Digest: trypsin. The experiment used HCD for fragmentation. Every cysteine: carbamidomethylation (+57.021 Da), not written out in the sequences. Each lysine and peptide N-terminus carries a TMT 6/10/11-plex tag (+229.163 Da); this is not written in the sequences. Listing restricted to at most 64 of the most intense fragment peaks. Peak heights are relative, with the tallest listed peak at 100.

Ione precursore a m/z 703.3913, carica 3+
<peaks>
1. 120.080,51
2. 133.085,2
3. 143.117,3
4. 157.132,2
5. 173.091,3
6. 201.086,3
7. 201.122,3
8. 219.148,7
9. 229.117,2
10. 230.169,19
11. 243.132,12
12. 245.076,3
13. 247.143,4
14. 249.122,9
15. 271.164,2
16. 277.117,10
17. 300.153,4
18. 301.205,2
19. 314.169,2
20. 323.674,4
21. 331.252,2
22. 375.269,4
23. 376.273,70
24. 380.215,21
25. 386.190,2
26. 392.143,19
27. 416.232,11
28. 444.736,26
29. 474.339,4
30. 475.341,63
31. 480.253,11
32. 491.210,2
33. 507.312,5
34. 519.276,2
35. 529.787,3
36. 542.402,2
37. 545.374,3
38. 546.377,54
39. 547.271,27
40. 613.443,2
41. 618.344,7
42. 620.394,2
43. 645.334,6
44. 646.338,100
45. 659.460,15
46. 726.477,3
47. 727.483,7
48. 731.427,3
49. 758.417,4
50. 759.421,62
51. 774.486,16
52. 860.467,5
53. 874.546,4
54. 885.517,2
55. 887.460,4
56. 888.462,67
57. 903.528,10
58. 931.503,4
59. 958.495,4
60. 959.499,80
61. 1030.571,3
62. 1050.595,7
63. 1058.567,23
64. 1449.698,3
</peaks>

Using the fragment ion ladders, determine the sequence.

A neutral mass of 2107.152 Da follows from the precursor at m/z 703.3913 with charge 3+.

y ladder as read from the C-terminus, with water plus a proton (19.018) as the base:
y1 376.273: +357.255 = K(+229.16)
y2 475.341: +99.068 = V
y3 546.377: +71.036 = A
y4 659.460: +113.083 = L/I
y5 774.486: +115.026 = D
y6 903.528: +129.042 = E
y7 1050.595: +147.067 = F
Delta (MH+ - last y): 1057.56 = a gap, left open

b series (read from the N-terminus; start 1.007, a proton):
b1 301.205: +300.198 = A with the terminal +229.16
b2 416.232: +115.027 = D
b3 547.271: +131.039 = M
b4 646.338: +99.067 = V
b5 759.421: +113.083 = L/I
b6 888.462: +129.041 = E
b7 959.499: +71.037 = A
b8 1058.567: +99.068 = V
b(n) 1449.698: +391.131 = a gap, left open

ADMVIEAVFEDLAVK, calculated mass 2107.164 Da, is the peptide that was matched. These steps cannot tell L from I.

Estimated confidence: very high
Ions assigned: imm F at 120.080, internal EA-CO at 173.091, internal EA at 201.086, internal DL-CO at 201.122, internal VF-CO at 219.148, internal DL at 229.117, whole tag at 230.169, internal IE at 243.132, internal ED at 245.076, internal VF at 247.143, internal FE-CO at 249.122, internal FE at 277.117, internal EAV at 300.153, b1 at 301.205, internal IEA at 314.169, y1 at 376.273, internal FED at 392.143, b2 at 416.232, y2 at 475.341, internal VFED at 491.210, a3 at 519.276, y3 at 546.377, b3 at 547.271, a4 at 618.344, b4 at 646.338, y4 at 659.460, a5 at 731.427, b5 at 759.421, y5 at 774.486, a6 at 860.467, y6-H2O at 885.517, b6 at 888.462, y6 at 903.528, a7 at 931.503, b7 at 959.499, a8 at 1030.571, y7 at 1050.595, b8 at 1058.567, b11 at 1449.698